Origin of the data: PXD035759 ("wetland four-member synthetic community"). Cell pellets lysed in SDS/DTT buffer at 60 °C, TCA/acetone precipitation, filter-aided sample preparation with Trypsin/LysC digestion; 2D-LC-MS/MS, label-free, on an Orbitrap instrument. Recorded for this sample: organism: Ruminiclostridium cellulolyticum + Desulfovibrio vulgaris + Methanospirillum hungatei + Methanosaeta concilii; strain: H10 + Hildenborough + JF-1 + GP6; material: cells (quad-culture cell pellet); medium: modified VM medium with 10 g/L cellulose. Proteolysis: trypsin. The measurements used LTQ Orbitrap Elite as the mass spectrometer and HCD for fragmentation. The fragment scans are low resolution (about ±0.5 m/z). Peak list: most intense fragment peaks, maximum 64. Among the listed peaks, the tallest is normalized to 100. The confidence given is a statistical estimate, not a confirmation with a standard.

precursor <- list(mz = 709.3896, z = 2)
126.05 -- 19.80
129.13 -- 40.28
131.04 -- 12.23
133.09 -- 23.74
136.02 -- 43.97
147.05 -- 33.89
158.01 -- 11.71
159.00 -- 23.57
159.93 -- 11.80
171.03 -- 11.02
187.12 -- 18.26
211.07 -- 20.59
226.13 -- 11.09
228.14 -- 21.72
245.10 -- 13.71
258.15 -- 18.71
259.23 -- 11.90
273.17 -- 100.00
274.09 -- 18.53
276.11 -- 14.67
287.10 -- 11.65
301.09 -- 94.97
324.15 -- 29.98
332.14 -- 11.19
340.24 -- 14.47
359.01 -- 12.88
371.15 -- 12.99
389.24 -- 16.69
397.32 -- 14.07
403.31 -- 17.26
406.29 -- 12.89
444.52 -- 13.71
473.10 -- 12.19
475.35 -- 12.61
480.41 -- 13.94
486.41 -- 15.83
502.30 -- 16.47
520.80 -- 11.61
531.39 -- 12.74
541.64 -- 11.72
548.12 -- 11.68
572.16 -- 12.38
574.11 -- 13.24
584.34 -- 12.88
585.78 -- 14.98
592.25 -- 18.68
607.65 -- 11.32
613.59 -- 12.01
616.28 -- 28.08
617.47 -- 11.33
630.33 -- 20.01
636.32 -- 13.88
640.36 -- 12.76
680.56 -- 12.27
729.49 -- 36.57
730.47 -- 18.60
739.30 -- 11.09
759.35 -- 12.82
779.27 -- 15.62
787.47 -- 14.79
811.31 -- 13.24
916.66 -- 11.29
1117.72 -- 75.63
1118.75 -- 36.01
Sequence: HYPLLYEIIEK (prob. 99%)
Formula: C69H104N14O18; Calculated mass: 1416.7653 Da; Matched intensity: 40%; Protein's organism: Ruminiclostridium cellulolyticum; Neutral mass: 1416.765 Da
Peak assignments:
126.05 -- 19.80 = ?
129.13 -- 40.28 = y1-H2O
131.04 -- 12.23 = ?
133.09 -- 23.74 = ?
136.02 -- 43.97 = imm(Y)
147.05 -- 33.89 = y1
158.01 -- 11.71 = ?
159.00 -- 23.57 = ?
159.93 -- 11.80 = ?
171.03 -- 11.02 = ?
187.12 -- 18.26 = ?
211.07 -- 20.59 = ?
226.13 -- 11.09 = ?
228.14 -- 21.72 = ?
245.10 -- 13.71 = ?
258.15 -- 18.71 = y2-H2O
259.23 -- 11.90 = ?
273.17 -- 100.00 = a2
274.09 -- 18.53 = ?
276.11 -- 14.67 = y2
287.10 -- 11.65 = ?
301.09 -- 94.97 = b2
324.15 -- 29.98 = ?
332.14 -- 11.19 = ?
340.24 -- 14.47 = ?
359.01 -- 12.88 = ?
371.15 -- 12.99 = ?
389.24 -- 16.69 = y3
397.32 -- 14.07 = ?
403.31 -- 17.26 = ?
406.29 -- 12.89 = ?
444.52 -- 13.71 = ?
473.10 -- 12.19 = ?
475.35 -- 12.61 = ?
480.41 -- 13.94 = ?
486.41 -- 15.83 = ?
502.30 -- 16.47 = y4
520.80 -- 11.61 = ?
531.39 -- 12.74 = ?
541.64 -- 11.72 = ?
548.12 -- 11.68 = ?
572.16 -- 12.38 = ?
574.11 -- 13.24 = ?
584.34 -- 12.88 = ?
585.78 -- 14.98 = ?
592.25 -- 18.68 = ?
607.65 -- 11.32 = ?
613.59 -- 12.01 = ?
616.28 -- 28.08 = ?
617.47 -- 11.33 = ?
630.33 -- 20.01 = ?
636.32 -- 13.88 = ?
640.36 -- 12.76 = ?
680.56 -- 12.27 = ?
729.49 -- 36.57 = ?
730.47 -- 18.60 = ?
739.30 -- 11.09 = ?
759.35 -- 12.82 = a6
779.27 -- 15.62 = ?
787.47 -- 14.79 = b6
811.31 -- 13.24 = ?
916.66 -- 11.29 = ?
1117.72 -- 75.63 = y9
1118.75 -- 36.01 = y9 iso1